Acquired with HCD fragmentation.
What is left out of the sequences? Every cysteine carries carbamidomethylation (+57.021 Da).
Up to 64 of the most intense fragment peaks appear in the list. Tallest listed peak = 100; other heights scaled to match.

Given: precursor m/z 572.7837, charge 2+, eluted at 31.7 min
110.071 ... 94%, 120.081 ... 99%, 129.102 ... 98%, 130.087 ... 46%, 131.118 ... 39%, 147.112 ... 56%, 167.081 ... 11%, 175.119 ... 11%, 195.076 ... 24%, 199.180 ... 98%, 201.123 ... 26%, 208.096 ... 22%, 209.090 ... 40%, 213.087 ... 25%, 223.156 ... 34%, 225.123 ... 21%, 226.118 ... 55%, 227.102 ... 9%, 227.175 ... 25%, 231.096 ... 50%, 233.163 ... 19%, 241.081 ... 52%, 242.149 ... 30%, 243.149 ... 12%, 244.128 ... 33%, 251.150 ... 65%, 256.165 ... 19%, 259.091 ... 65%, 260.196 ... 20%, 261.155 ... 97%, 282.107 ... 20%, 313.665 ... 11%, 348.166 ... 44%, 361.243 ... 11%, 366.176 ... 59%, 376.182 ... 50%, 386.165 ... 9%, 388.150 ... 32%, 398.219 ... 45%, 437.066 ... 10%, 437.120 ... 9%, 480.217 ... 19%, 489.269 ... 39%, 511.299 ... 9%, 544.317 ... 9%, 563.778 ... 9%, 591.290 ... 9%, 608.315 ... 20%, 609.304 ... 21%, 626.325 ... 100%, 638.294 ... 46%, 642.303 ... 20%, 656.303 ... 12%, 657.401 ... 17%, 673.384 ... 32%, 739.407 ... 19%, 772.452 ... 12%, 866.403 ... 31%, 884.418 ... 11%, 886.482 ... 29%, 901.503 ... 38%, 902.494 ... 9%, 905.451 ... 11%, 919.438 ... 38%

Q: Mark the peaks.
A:
147.112 y1 +K
261.155 y2 +N
376.182 y3 +N[Deamidated]
489.269 y4 +I
626.325 y5 +H
313.665 y5 2+
739.407 y6 +I
886.482 y7 +F
259.091 b2 +EE
656.303 b5 +FIH
884.418 b7 +IN[Deamidated]
129.102 y1-H2O
130.087 y1-NH3
244.128 y2-NH3
609.304 y5-NH3
241.081 b2-H2O
388.150 b3-H2O
638.294 b5-H2O
866.403 b7-H2O
231.096 a2
563.778 precursor-H2O 2+
223.156 int. IH-CO
251.150 int. IH
366.176 int. HIN[Deamidated]
398.219 int. FIH
480.217 int. HIN[Deamidated]N
511.299 int. FIHI
110.071 imm(H)
120.081 imm(F)

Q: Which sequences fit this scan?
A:
- EEFIHIN[Deamidated]NK: very high